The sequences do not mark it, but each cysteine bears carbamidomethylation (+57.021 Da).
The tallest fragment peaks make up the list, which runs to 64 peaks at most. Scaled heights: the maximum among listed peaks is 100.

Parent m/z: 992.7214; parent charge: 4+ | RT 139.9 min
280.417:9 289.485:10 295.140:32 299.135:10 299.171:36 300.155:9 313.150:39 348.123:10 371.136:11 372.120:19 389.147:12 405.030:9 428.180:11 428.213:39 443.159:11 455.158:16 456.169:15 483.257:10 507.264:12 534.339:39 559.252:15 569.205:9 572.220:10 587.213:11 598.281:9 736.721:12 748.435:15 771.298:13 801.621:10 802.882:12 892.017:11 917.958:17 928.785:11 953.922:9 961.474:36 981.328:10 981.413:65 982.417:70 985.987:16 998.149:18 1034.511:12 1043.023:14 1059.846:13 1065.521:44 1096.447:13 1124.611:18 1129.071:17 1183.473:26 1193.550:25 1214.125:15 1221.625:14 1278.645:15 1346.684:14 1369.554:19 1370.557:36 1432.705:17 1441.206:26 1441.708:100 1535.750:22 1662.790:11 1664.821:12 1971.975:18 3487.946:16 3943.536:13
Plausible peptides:
1) AVQEMTDPSQPNDEGITALHNAICGGHYNVVDFLVR - good
Monoisotopic mass: 3966.8629 Da; Mass error: -1.6 ppm; Bonds covered: 10 of 35; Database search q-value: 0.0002; Protein's organism: Sparus aurata
Labelled peaks:
y4+	534.339
y6+	748.435
y9+	1124.611
y13+	1535.750
y17++	985.987
y25+++	928.785
y26++	1441.206
b3+	299.171
b4+	428.213
b5+	559.252
y26-NH3++	1432.705
Likely also present: FKEPPAFGPMCDLLWSDPGEDYGSEK, 3+, precursor 991.44. Ions: y9+ 981.413, y10+ 1096.447, y11+ 1183.473, y12+ 1369.554

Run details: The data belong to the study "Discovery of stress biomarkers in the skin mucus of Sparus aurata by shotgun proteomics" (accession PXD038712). The sample derives from Sparus aurata. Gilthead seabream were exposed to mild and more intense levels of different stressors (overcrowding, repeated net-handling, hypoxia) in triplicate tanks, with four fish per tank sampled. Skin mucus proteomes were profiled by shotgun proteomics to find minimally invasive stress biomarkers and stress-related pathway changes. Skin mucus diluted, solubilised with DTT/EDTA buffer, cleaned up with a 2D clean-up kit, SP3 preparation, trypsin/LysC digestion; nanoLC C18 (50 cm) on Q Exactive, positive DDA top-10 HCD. Sample conditions: material: skin mucus; treatment: hypoxia. For digestion, trypsin was used. Instrument used: Q Exactive.